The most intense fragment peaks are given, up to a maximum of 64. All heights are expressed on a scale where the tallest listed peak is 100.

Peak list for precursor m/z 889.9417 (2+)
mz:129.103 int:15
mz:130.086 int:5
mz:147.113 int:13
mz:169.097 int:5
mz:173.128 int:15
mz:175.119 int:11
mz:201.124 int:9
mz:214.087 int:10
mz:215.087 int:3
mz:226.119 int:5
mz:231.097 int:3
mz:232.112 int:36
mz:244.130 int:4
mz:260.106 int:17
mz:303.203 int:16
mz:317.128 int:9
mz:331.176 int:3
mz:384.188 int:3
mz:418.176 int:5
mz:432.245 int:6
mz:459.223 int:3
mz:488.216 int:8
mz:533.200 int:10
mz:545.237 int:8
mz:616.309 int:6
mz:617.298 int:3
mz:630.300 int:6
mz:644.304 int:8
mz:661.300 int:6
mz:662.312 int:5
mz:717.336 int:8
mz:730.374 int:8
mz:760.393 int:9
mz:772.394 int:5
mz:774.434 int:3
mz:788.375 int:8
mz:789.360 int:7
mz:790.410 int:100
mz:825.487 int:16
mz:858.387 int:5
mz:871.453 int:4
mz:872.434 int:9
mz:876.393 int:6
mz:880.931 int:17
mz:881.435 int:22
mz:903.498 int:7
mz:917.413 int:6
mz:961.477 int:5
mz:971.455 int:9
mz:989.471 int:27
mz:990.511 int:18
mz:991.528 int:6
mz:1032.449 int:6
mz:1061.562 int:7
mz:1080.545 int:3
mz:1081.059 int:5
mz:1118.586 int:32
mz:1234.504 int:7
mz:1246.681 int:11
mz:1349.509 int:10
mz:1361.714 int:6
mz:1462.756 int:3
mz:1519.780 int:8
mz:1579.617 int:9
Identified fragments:
m/z 129.10: y1-H2O
m/z 130.09: y1-NH3
m/z 147.11: y1
m/z 173.13: int. SI-CO
m/z 201.12: int. SI
m/z 232.11: a2
m/z 244.13: int. DK
m/z 260.11: b2
m/z 303.20: y3
m/z 317.13: b3
m/z 418.18: b4
m/z 432.25: y4
m/z 488.22: int. PGGFE
m/z 533.20: b5
m/z 545.24: int. PGGFEG
m/z 661.30: b6
m/z 760.39: y16++
m/z 772.39: y8-H2O
m/z 789.36: b8
m/z 790.41: y8
m/z 858.39: b9-H2O
m/z 876.39: b9
m/z 880.93: prec-H2O++
m/z 881.44: prec-NH3++
m/z 903.50: y9
m/z 961.48: a10
m/z 971.46: b10-H2O
m/z 989.47: b10
m/z 1061.56: y11
m/z 1118.59: y12
m/z 1246.68: y13
m/z 1361.71: y14
m/z 1462.76: y15
m/z 1519.78: y16
Possible sequences:
1) C[Carbamidomethyl]VGTDKGASIPGGFEGVK [99%]
Elemental formula: C76H123N21O26S; Calculated mass: 1777.8669 Da; Bond coverage: 12 of 17; Protein match: Amino acid ABC transporter (FRAAL3532, Q0RJY5); Species: Frankia alni; Precursor neutral mass: 1777.869 Da; Order taken from the database: C1-V2, P11-F14, G16-V17

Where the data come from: The sample was obtained from Frankia alni ACN14a. Experimental condition: strain: ACN14a. enzyme=trypsin. The peptides were measured on Q Exactive.